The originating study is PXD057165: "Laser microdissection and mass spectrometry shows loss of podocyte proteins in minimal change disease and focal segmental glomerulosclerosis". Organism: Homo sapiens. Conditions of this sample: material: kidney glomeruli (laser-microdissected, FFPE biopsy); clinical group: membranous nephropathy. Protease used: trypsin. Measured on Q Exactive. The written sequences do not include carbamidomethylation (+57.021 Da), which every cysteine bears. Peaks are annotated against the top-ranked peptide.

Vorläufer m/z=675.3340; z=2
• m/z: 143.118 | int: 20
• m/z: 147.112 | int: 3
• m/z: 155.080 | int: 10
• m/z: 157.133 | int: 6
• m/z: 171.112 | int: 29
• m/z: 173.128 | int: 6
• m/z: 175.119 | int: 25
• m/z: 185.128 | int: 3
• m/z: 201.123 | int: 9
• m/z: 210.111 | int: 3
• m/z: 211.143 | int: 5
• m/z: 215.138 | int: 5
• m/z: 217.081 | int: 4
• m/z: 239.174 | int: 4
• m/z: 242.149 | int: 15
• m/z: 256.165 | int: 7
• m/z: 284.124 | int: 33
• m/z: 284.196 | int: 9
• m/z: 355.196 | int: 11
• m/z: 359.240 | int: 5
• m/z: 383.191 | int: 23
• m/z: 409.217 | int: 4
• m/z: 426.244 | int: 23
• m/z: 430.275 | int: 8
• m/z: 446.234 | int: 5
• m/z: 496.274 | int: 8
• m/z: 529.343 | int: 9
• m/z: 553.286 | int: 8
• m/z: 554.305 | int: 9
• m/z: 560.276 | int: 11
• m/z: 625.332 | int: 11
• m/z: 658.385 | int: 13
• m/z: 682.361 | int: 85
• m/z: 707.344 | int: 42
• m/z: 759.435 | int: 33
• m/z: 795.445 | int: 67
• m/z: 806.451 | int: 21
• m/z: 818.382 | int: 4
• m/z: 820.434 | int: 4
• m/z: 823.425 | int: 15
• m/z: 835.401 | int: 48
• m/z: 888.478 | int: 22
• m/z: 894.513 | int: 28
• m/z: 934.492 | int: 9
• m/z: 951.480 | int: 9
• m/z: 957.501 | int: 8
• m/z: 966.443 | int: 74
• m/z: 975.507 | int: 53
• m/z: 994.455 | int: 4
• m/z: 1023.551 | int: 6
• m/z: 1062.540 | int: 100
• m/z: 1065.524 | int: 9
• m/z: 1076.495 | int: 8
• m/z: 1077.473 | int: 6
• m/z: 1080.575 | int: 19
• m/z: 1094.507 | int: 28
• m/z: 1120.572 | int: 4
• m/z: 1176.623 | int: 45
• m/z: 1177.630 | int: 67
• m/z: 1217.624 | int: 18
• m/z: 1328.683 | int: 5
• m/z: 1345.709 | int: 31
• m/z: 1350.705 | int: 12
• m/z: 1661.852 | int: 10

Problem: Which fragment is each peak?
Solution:
m/z 175.119: y1 +R
m/z 446.234: y4 +AAE
m/z 560.276: y5 +N
m/z 707.344: y6 +F
m/z 835.401: y7 +Q
m/z 966.443: y8 +M
m/z 1094.507: y9 +Q
m/z 256.165: b3 +AAL
m/z 818.382: y7-NH3
m/z 1076.495: y9-H2O
m/z 1077.473: y9-NH3

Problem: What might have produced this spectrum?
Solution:
1. AALQMQFNAAER, probability 0.99

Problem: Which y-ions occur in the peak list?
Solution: y1, y4, y5, y6, y7, y8 and y9.